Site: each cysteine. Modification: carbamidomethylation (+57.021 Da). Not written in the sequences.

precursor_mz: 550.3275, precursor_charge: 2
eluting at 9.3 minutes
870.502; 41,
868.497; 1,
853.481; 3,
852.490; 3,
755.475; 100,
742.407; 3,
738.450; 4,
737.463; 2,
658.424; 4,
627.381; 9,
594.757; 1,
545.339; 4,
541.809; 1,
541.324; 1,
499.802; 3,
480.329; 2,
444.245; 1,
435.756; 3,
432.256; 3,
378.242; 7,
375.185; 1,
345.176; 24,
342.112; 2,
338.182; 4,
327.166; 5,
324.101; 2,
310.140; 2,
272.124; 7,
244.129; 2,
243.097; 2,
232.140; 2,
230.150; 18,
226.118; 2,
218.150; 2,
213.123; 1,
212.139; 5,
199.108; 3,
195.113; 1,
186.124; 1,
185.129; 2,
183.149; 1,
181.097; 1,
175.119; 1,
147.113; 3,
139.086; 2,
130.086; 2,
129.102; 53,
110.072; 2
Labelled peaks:
m/z 147.113: y1
m/z 432.256: y3
m/z 545.339: y4
m/z 658.424: y5
m/z 755.475: y6
m/z 378.242: y6²⁺
m/z 870.502: y7
m/z 435.756: y7²⁺
m/z 499.802: y8²⁺
m/z 230.150: b2
m/z 345.176: b3
m/z 129.102: y1-H2O
m/z 130.086: y1-NH3
m/z 737.463: y6-H2O
m/z 738.450: y6-NH3
m/z 852.490: y7-H2O
m/z 853.481: y7-NH3
m/z 212.139: b2-H2O
m/z 213.123: b2-NH3
m/z 327.166: b3-H2O
m/z 541.324: p-H2O²⁺
m/z 541.809: p-NH3²⁺
m/z 244.129: int KD
m/z 480.329: int PIIR
Rank 1: TKDPIIREK 0.99
PTMs: none
Mass error: +0.7 ppm
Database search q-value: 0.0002
From protein: Armadillo repeat-containing X-linked protein 1 (ARMCX1, Q9P291)
Organism: Homo sapiens
Precursor neutral mass: 1098.640 Da
Residues whose order the peaks leave open: R7-E8

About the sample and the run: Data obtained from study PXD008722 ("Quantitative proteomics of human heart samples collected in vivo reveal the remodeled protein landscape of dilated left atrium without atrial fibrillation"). This sample is of Homo sapiens origin. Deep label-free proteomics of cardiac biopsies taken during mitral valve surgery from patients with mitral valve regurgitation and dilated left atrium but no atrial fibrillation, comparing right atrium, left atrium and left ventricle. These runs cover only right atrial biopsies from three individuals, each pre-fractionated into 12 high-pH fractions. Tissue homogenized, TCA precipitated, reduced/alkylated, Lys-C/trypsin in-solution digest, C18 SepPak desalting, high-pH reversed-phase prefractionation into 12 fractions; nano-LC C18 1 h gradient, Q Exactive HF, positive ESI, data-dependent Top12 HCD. Conditions of this sample: material: right atrium biopsy; clinical group: mitral valve regurgitation; fraction: 1. The proteins underwent trypsin digestion. Fragmentation = HCD.